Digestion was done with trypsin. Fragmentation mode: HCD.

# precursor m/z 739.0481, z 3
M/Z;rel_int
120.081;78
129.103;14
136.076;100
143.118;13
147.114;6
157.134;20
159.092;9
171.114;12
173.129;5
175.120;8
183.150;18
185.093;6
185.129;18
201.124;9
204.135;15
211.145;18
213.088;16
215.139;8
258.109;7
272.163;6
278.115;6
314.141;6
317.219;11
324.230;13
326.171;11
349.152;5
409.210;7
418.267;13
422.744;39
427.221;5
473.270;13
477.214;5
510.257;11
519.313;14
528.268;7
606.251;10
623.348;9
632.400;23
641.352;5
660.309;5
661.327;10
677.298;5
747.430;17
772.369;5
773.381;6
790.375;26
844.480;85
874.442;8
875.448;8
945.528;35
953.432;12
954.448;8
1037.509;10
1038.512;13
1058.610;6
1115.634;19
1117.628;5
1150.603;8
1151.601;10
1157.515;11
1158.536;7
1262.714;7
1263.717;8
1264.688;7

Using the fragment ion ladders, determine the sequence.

A precursor at m/z 739.0481 with charge 3+ means a neutral mass of 2214.122 Da.

Reading from the C-terminal end, the y series starts at water plus a proton (19.018):
y1 147.114: +128.096 = K
y2 204.135: +57.021 = G
y3 317.219: +113.084 = L/I
y4 418.267: +101.048 = T
y5 519.313: +101.046 = T
y6 632.400: +113.087 = L/I
y7 747.430: +115.030 = D
y8 844.480: +97.050 = P
y9 945.528: +101.048 = T
y10 1058.610: +113.082 = L/I
y11 1115.634: +57.024 = G
y12 1262.714: +147.080 = F
Taking the last y ion from MH+ leaves 952.42 = a gap, not read here

Reading from the N-terminal end, the b series starts at a proton (1.007):
b2 185.129: +184.122 = a gap that may be A + L/I (this step gives no order)
b? 661.327: +476.198 = a gap, not read here
b? 790.375: +129.048 = E
b? 953.432: +163.057 = Y

Together the steps give [184.122][476.198]EYFGLTPDLTTLGK, with each open stretch written as its mass. I and L are not distinguished.

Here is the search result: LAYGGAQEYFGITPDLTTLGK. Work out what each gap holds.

LA accounts for the 184.122 gap (calc. 184.121).
YGGAQ accounts for the 476.198 gap (calc. 476.202).
Total: 2214.121 Da calculated, 2214.122 Da from the precursor.

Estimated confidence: 0.99
Matched peaks: {"immonium Y": 136.08, "y8+": 844.48, "immonium F": 120.08, "y8++": 422.74, "y9+": 945.53, "b8+": 790.38, "y6+": 632.40, "a2+": 157.13, "y11+": 1115.63, "b2+": 185.13, "y7+": 747.43, "internal PD": 213.09, "y2+": 204.14, "y1-H2O+": 129.10, "y5+": 519.31, "y9++": 473.27, "y4+": 418.27, "internal GI-CO": 143.12, "b9+": 953.43, "internal GI": 171.11, "y3+": 317.22, "internal PDL": 326.17, "b7+": 661.33, "y4-NH3++": 201.12, "y12-NH3++": 623.35, "internal IT": 215.14, "y12+ iso1": 1263.72, "y12+": 1262.71, "internal PDLTT": 528.27, "internal QE": 258.11, "y1+": 147.11, "internal GIT": 272.16, "internal PD-CO": 185.09, "y10+": 1058.61, "internal YGG": 278.12, "internal PDLTTL": 641.35, "b8-H2O+": 772.37, "internal AYGG": 349.15, "internal ITPD": 427.22}